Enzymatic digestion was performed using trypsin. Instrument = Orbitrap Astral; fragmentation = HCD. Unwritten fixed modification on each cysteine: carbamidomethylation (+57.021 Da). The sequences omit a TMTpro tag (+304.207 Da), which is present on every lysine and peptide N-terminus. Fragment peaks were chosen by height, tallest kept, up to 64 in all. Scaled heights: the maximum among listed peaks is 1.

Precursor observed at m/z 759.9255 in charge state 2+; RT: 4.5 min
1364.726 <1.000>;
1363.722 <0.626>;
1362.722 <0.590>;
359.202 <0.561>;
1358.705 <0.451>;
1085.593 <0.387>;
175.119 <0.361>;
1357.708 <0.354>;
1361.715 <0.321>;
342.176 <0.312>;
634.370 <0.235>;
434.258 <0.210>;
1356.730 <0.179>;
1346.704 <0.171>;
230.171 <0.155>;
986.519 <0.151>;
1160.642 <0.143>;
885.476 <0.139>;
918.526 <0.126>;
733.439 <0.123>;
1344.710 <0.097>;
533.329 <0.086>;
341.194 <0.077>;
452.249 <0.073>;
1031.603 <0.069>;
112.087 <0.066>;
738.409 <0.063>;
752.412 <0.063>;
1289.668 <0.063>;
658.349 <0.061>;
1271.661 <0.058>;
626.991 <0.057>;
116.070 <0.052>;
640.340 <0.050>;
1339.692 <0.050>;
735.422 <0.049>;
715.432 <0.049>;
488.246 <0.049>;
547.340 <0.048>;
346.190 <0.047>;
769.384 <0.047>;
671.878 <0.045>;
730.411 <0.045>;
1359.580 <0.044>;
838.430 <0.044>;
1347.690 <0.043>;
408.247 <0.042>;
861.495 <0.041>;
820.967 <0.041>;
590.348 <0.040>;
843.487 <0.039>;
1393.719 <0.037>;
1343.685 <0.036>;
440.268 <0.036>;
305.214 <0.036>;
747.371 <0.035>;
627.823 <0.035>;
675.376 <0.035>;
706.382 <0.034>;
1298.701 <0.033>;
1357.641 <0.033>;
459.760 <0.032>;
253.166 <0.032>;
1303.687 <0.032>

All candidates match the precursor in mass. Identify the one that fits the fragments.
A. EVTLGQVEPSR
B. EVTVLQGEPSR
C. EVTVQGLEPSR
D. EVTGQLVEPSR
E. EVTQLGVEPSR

Candidate C, EVTVQGLEPSR. Ion types: b and y; matched: 12 for A, 13 for B, 15 for C, 12 for D and 12 for E.

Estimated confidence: firm, 99%
Ion assignments:
112.087,immonium R-NH3
175.119,y1
305.214,cleaved tag
341.194,y3-H2O
342.176,y3-NH3
359.202,y3
434.258,b1
488.246,y4
533.329,b2
634.370,b3
640.340,y6-H2O
658.349,y6
715.432,b4-H2O
733.439,b4
769.384,y7-NH3
843.487,b5-H2O
861.495,b5
885.476,y8
918.526,b6
986.519,y9
1031.603,b7
1085.593,y10
1160.642,b8